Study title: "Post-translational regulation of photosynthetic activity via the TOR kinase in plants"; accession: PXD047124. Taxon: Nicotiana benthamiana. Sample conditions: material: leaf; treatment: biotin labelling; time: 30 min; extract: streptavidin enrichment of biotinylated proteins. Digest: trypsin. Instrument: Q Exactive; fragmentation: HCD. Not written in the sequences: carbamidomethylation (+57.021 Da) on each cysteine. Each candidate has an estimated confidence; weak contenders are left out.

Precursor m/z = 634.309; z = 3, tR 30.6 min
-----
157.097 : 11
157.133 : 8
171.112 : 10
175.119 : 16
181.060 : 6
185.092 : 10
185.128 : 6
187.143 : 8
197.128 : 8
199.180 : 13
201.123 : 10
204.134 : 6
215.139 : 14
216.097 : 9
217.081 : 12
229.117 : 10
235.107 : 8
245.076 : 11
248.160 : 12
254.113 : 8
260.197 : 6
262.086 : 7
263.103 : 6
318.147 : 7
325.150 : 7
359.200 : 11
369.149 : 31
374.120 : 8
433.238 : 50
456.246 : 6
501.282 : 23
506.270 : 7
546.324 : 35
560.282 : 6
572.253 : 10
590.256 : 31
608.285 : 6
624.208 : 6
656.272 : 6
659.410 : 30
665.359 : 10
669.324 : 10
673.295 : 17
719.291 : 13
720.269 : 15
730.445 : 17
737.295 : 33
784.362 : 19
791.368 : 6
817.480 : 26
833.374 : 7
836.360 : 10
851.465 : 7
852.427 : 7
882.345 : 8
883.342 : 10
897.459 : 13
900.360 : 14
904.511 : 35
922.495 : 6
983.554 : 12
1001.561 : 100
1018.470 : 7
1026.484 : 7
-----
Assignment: LGM[Oxidation]GTNM[Oxidation]YPSSALLGQTK
Est. probability: 99%
Could also be: none close
Molecular formula: C80H133N21O28S2 | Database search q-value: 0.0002 | Neutral mass: 1899.905 Da | Residues the ladder does not order: L1-G2, G4-N6, G15-Q16, T17-K18
Peak annotations: 248.160: y2, 433.238: y4, 546.324: y5, 659.410: y6, 730.445: y7, 817.480: y8, 904.511: y9, 1001.561: y10, 501.282: y10^2+, 171.112: b2, 318.147: b3, 590.256: b6, 737.295: b7, 900.360: b8, 983.554: y10-H2O, 572.253: b6-H2O, 673.295: b7-CH4SO, 719.291: b7-H2O, 720.269: b7-NH3, 836.360: b8-CH4SO, 882.345: b8-H2O, 883.342: b8-NH3, 157.097: int PS-CO, 157.133: int AL-CO, 185.092: int PS, 185.128: int AL, 216.097: int TN, 262.086: int NM[Oxidation], 456.246: int PSSAL